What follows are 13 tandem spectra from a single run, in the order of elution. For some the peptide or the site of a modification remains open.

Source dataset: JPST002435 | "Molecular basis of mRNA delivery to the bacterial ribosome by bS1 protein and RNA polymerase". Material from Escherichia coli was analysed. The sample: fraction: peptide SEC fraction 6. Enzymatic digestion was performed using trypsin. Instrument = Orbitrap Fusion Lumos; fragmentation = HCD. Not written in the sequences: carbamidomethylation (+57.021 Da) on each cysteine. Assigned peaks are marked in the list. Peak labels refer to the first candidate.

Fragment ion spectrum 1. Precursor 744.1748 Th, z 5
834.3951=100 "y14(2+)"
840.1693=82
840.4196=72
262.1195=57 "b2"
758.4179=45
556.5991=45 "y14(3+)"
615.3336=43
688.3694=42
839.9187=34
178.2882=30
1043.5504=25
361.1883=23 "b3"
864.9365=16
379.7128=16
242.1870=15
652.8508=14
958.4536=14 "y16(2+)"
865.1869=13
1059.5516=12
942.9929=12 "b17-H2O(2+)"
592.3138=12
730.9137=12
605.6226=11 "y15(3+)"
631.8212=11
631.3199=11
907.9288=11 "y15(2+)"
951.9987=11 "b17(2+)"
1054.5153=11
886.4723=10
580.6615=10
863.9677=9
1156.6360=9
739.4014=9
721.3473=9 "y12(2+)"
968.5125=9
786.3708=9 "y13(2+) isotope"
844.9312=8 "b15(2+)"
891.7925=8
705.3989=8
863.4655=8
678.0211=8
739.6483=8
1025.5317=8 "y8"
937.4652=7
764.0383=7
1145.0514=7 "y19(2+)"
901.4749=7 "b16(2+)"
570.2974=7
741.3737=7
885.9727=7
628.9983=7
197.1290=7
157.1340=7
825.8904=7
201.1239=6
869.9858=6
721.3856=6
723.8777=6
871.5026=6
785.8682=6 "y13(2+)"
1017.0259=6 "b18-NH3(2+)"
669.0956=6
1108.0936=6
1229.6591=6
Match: FNVPVSDADIEKLPYITFPEGSE(+14.02)EHTYLHAQR - 20%; FNVPVSDADIEKLPYITFPEGSEE(+14.02)HTYLHAQR - 20%; anything else - 60%

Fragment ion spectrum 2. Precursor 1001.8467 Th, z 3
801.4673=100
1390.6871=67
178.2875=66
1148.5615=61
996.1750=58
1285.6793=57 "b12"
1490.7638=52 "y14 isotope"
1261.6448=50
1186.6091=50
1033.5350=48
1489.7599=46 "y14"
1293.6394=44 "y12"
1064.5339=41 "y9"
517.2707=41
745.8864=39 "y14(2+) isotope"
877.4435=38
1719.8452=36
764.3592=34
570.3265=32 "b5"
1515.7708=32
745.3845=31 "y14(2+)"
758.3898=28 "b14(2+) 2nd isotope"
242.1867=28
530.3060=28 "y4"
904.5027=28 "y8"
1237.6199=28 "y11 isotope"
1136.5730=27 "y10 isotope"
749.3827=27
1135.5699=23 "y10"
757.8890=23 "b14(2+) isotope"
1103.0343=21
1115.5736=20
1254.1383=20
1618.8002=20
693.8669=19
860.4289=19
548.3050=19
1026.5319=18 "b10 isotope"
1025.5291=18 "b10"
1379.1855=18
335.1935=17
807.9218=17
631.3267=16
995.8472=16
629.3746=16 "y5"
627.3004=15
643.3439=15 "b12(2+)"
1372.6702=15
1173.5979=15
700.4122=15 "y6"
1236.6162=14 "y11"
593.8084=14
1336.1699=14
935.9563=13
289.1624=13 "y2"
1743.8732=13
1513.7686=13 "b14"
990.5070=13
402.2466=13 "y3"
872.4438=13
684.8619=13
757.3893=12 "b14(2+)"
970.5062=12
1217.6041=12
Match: KQAELPASAEFINNPVGTACGFAVQLNR picked at isotope +1 - 90%

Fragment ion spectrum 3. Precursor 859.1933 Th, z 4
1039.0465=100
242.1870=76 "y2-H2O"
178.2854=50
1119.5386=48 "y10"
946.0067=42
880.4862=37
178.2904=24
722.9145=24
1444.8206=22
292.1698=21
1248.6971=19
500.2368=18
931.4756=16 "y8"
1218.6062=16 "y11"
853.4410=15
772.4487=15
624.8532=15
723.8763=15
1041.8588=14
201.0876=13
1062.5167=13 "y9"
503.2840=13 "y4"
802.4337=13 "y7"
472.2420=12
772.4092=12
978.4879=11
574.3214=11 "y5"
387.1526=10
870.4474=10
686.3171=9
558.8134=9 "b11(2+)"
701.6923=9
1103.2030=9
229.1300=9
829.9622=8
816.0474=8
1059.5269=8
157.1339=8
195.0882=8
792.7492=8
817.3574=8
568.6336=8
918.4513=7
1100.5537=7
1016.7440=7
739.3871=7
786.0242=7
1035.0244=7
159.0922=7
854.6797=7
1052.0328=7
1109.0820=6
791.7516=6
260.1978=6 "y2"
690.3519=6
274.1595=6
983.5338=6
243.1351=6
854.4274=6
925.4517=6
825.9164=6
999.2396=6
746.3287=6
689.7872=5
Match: SVRVAVFTQGAN(+0.98)AEAAKAAGAELVGMEDLADQIK picked at isotope +2 - 80%; SVRVAVFTQGANAEAAKAAGAELVGMEDLADQIK picked at isotope +3 - 10%; anything else - 10%

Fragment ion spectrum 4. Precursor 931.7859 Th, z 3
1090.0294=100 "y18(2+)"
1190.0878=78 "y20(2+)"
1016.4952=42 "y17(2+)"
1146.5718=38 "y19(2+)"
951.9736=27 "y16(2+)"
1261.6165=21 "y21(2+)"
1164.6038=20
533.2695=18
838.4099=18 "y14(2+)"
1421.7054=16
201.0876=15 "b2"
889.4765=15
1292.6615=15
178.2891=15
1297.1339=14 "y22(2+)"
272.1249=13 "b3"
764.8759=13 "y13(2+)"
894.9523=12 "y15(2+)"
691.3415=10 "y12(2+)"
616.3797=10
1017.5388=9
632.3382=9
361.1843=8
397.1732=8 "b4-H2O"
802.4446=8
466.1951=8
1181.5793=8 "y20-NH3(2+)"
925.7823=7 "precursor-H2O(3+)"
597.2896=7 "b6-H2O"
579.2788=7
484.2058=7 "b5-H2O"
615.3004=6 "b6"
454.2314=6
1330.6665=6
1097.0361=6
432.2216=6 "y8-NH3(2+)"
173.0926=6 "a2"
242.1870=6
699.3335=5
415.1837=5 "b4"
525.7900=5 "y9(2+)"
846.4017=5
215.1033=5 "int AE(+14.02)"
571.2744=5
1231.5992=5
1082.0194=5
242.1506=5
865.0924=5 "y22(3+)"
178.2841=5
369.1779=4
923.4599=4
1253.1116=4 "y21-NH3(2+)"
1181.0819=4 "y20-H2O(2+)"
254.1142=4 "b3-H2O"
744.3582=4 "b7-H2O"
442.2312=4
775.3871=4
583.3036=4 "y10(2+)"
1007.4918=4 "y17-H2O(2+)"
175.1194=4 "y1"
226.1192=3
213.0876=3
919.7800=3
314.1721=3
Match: EAAE(+14.02)SLFENLFFSEDR(+14.02)YDLSAVGR - 30%; EAAE(+14.02)SLFENLFFSEDRYD(+14.02)LSAVGR - 30%; EAAE(+14.02)SLFENLFFSEDRYDLSAVGR(+14.02) - 25%; anything else - 15%

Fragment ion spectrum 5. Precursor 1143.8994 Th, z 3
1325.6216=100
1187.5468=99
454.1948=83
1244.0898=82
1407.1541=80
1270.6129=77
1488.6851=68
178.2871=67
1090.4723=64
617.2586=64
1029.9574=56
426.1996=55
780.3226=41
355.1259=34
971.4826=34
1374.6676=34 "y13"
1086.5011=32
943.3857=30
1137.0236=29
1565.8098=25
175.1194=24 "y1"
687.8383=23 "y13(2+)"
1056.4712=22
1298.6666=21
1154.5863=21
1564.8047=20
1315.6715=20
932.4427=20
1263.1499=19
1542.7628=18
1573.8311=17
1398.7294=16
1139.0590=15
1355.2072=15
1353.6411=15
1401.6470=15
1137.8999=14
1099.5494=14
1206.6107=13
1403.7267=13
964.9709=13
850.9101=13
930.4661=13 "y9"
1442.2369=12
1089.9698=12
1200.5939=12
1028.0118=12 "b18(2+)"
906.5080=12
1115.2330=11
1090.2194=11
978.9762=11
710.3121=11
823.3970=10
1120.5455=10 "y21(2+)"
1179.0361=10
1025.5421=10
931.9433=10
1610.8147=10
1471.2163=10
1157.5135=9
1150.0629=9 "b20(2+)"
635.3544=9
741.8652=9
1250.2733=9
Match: LEFVETVEELAAMHNLEVPFEAGSGPSQIER picked at isotope +1 - 55%; anything else - 45%

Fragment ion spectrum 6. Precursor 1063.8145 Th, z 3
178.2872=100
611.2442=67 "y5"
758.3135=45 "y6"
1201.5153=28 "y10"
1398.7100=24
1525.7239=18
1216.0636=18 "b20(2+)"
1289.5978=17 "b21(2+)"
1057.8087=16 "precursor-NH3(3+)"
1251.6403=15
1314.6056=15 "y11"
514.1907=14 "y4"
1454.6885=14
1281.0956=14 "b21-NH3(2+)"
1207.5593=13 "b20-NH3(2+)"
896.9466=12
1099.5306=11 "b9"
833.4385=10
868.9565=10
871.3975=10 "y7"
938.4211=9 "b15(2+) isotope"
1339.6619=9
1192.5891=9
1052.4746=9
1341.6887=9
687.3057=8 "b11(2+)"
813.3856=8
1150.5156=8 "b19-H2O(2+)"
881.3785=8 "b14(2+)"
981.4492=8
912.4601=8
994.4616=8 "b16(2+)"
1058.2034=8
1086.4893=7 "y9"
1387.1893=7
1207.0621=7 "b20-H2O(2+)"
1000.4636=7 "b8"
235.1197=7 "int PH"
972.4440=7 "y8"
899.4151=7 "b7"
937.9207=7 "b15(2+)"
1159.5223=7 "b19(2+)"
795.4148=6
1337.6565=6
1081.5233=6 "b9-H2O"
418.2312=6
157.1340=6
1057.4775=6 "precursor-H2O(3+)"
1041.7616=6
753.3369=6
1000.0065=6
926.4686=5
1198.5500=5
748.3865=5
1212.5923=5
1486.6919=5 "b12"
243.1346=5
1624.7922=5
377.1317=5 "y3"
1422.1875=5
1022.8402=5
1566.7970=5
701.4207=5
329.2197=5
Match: IQEMHM(+15.99)LTVNCLCDLIDNTLFPHQDD picked at isotope +1 - 55%; IQEM(+15.99)HMLTVNCLCDLIDNTLFPHQDD picked at isotope +1 - 40%

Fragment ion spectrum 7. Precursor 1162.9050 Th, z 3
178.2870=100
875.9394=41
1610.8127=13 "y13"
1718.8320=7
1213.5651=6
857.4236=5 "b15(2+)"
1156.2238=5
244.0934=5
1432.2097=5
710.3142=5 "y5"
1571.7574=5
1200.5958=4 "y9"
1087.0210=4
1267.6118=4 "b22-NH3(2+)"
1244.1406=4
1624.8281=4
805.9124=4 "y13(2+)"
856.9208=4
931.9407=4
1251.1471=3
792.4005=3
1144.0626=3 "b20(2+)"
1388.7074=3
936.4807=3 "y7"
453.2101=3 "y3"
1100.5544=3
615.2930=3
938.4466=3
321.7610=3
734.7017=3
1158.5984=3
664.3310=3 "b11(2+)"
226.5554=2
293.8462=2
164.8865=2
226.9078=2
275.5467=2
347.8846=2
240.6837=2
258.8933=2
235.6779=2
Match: RIE(+14.02)DGINQVQCSVAEYPEAITYLLEQYDR - 20%; R(+14.02)IEDGINQVQCSVAEYPEAITYLLEQYDR - 10%; RIED(+14.02)GINQVQCSVAEYPEAITYLLEQYDR - 10%; anything else - 60%

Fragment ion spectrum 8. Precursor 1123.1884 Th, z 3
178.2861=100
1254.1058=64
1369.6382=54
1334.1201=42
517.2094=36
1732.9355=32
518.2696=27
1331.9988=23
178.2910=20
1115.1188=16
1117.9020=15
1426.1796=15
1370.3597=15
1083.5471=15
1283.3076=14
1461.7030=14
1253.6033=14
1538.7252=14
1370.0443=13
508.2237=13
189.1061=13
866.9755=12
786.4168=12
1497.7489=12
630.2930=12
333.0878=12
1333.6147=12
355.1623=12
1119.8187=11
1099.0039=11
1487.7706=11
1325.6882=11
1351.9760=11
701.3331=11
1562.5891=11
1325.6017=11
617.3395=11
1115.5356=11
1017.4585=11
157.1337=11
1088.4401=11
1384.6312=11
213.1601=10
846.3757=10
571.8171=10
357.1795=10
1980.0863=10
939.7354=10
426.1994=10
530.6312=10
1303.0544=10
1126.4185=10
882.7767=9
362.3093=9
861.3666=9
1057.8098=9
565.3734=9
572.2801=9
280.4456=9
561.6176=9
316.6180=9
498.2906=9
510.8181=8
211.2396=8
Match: no confident match

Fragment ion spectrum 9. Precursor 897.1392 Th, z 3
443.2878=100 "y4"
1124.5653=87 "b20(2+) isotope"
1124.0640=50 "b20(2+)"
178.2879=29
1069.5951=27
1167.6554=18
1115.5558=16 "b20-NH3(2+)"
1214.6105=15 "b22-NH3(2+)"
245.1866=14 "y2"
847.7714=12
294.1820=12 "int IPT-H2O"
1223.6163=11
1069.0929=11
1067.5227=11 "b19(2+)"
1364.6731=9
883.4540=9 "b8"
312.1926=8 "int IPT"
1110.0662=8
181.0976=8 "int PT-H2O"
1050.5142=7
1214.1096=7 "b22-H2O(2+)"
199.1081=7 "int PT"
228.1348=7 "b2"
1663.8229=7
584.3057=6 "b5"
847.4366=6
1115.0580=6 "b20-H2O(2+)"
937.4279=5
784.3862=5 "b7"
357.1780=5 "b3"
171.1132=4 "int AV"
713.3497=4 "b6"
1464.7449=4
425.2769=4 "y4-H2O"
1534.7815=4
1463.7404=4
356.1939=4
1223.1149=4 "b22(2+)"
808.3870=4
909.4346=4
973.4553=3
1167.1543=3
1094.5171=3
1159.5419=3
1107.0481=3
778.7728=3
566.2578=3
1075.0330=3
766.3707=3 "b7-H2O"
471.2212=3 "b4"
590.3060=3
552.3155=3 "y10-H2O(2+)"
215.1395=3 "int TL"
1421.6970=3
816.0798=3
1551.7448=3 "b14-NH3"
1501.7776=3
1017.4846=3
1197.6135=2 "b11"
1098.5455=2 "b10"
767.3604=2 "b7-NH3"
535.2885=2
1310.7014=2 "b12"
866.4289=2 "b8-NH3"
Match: VQENIEAVNTVLEEIDAHEIPTLL - 99%

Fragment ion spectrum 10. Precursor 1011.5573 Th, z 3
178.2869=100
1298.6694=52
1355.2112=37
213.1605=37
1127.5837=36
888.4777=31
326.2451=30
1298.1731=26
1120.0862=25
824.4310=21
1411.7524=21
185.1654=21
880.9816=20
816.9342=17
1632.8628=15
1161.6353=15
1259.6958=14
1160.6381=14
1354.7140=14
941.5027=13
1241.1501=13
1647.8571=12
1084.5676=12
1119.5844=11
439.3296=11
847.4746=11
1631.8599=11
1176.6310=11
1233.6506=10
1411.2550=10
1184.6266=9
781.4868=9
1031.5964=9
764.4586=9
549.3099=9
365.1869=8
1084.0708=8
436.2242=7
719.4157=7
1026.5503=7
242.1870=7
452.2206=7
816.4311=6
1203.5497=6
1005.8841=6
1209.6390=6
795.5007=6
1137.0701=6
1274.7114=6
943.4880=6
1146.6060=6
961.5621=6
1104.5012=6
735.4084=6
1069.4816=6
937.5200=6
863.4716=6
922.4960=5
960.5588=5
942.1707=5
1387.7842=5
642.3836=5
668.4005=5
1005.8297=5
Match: no peptide assigned

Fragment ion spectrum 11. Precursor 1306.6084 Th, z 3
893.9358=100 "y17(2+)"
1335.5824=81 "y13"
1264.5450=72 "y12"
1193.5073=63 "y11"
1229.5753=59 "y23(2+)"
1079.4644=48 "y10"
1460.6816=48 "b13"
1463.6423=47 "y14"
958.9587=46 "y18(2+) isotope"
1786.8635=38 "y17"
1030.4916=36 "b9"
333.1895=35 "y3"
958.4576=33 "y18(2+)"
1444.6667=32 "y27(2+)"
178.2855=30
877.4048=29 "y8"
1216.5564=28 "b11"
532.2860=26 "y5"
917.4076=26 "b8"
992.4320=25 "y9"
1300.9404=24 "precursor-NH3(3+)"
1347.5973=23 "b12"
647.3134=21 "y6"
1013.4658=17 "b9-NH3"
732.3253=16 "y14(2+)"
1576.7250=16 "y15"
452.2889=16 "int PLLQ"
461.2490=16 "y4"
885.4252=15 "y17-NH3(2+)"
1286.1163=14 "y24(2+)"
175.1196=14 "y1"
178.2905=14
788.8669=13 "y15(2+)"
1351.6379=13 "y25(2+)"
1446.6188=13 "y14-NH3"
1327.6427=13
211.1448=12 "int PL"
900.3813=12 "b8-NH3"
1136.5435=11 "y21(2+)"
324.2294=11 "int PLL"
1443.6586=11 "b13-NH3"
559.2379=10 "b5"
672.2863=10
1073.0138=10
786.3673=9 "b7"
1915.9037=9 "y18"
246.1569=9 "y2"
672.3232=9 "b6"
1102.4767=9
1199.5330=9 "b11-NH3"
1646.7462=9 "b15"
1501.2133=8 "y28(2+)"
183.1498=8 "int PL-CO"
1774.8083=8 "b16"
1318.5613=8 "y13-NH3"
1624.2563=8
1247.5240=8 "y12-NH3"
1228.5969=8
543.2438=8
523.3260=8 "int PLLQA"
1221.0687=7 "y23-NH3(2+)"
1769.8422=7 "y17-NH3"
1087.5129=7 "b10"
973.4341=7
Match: LSNDELNMLGEMIGEQDIEPLLQAANSDSE(+14.02)DAQSAR - 85%; anything else - 15%

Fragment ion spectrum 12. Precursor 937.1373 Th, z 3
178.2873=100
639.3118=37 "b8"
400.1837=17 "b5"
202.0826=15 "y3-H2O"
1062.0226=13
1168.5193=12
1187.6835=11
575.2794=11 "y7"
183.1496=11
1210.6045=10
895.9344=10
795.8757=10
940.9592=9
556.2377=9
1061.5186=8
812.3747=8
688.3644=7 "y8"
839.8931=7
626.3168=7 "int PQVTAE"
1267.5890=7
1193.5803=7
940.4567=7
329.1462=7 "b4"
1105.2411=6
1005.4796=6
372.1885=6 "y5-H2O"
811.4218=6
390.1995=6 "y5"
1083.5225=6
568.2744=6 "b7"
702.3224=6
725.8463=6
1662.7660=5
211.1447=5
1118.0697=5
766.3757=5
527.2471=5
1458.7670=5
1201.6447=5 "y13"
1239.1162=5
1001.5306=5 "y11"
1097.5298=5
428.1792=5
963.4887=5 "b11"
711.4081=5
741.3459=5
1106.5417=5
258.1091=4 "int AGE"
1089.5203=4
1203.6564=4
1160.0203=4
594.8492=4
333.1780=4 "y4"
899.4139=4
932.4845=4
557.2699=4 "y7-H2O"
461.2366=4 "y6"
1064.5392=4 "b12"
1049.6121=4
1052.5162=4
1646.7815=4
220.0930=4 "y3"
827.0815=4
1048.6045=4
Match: AAGEAPAAPQVTAEDASASLAELLNAGLGGS - 90%

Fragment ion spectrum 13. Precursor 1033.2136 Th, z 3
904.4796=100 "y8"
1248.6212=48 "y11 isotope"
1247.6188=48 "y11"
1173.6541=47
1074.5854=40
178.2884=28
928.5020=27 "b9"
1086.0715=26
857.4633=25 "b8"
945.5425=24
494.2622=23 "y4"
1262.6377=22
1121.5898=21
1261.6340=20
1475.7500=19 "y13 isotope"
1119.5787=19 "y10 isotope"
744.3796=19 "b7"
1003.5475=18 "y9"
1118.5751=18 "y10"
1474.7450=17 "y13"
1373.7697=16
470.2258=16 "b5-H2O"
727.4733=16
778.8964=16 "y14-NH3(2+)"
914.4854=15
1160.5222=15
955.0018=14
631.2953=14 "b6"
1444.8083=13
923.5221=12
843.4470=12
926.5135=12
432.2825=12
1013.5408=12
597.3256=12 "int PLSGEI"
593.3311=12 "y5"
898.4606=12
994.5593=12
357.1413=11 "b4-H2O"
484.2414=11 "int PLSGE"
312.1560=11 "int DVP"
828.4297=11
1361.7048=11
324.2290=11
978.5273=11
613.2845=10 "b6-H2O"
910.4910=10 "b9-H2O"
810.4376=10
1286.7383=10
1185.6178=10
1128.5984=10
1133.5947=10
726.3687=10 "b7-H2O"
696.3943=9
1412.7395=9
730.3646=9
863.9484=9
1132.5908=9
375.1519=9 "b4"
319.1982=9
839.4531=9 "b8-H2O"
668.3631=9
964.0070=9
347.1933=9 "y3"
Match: DTGTIE(+14.02)IIAPLSGEIVNIEDVPDVVFAEK - 90%